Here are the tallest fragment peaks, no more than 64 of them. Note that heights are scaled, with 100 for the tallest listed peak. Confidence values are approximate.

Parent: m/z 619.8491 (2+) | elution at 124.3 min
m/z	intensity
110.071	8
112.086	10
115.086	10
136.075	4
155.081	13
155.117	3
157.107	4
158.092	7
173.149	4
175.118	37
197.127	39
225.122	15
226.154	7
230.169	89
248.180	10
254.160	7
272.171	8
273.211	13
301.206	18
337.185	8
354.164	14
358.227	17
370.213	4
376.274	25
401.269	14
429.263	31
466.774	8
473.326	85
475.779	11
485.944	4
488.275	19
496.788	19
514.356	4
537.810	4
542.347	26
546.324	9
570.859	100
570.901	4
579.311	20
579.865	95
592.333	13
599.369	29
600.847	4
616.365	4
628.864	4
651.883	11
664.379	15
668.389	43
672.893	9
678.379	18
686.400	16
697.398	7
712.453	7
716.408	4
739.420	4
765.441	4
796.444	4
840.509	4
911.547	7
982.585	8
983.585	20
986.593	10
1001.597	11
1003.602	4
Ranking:
1. [+229.1629]-AGALGS[+79.9663]PK[+229.1629] 99%
Formula: C46[13C]8H94N11[15N]2O17P | Precursor mass error: -0.1 ppm | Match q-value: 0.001 | Source protein: PPM-type phosphatase domain-containing protein (CHLRE_08g358616v5, A0A2K3DGC8) | Taxon: Chlamydomonas reinhardtii | Observed mass: 1237.684 Da | Order not fixed by the main ion series: none
What each peak is: 570.859 (p-H3PO4 2+); 230.169 (intact tag); 473.326 (y2); 668.389 (b6-H3PO4); 429.263 (b3); 599.369 (b5); 542.347 (b4); 376.274 (y1); 301.206 (b1); 358.227 (b2); 401.269 (a3); 273.211 (a1); 712.453 (y5-H3PO4); 765.441 (b7-H3PO4); 840.509 (y7-H3PO4); 514.356 (a4)

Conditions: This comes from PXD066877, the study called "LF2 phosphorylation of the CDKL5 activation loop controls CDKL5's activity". Material from Chlamydomonas reinhardtii was analysed. Digested with trypsin. Fragmentation was done with HCD.